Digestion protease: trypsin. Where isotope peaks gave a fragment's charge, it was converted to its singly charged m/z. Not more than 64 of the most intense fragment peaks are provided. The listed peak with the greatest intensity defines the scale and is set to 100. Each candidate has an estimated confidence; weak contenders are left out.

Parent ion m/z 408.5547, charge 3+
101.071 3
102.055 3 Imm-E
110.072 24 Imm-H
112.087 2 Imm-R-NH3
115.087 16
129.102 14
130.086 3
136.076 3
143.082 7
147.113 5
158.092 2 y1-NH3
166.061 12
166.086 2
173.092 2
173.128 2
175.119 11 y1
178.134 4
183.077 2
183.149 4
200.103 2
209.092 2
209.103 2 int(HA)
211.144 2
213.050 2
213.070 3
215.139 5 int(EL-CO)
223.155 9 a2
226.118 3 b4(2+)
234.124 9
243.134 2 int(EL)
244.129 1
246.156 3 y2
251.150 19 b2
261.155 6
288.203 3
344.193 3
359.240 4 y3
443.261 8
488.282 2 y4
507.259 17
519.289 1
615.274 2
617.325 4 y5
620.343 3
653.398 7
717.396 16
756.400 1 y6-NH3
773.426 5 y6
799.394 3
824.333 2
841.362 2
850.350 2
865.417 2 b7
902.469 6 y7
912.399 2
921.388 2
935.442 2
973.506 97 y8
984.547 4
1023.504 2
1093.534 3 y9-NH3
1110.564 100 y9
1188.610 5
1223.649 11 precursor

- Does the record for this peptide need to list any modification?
  No modifications to list.

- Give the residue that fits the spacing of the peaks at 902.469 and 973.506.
  They sit 71.037 apart, and that matches alanine (A) (residue mass 71.037).

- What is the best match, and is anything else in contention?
  - LHAEREELAR | 0.99

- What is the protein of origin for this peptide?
  Clustered mitochondria protein homolog isoform X1 (LOC104234895, A0A1U7X404, Nicotiana sylvestris), residues 1598 to 1607 (not unique: other genes encoding it, 3).

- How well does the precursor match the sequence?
  Error in ppm: +0.4 (calculated m/z 408.5546).

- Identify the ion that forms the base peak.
  That's y9 at m/z 1110.564, in other words the last 9 residues (HAEREELAR), charge 1+.